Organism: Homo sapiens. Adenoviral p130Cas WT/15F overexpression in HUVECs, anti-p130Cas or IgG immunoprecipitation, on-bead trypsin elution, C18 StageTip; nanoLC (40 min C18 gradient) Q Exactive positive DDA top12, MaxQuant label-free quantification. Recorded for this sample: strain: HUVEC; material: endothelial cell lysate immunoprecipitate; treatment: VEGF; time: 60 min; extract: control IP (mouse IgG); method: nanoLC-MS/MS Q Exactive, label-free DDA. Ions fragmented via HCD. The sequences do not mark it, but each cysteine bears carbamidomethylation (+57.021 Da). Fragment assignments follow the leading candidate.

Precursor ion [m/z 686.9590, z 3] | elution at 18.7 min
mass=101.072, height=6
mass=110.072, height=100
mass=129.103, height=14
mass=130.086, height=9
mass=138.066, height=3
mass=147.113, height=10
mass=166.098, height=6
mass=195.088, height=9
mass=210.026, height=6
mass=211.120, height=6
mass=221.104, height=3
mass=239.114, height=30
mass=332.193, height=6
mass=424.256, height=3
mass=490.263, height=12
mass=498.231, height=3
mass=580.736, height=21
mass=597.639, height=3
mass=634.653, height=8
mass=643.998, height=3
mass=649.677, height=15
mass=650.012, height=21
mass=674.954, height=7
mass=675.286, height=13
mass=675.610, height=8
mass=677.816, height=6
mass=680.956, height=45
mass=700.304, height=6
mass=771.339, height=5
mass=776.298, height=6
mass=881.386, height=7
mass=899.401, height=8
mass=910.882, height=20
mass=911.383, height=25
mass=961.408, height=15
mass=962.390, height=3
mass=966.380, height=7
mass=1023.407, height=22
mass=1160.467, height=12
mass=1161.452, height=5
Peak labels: 110.072 [H immonium] | 680.956 [precursor-18^3+] | 239.114 [b2] | 911.383 [y18^2+ M+1] | 1023.407 [y10] | 580.736 [y11^2+] | 910.882 [y18^2+] | 961.408 [y19^2+] | 129.103 [y1-18] | 1160.467 [y11] | 490.263 [y5] | 147.113 [y1] | 195.088 [internal HG] | 130.086 [y1-17] | 899.401 [b9] | 881.386 [b9-18] | 966.380 [y9] | 332.193 [y3] | 101.072 [Q immonium] | 211.120 [a2] | 700.304 [b7] | 776.298 [b15-18^2+] | 771.339 [b8] | 221.104 [b2-18] | 498.231 [b5]
Top candidate: HTSTAMAAQHGMDDDGTGQK (high)
Modifications: none; Formula: C80H127N27O33S2; Calculated mass: 2057.8531 Da; Precursor error: +1.0 ppm; Bond coverage: 11 of 19; Source protein: Gelsolin (GSN, P06396); Residues: 428-447; Organism: Homo sapiens; Neutral mass: 2057.855 Da; Residues whose order the peaks leave open: S3-A5, M6-A7, M12-D15, G16-T17, G18-Q19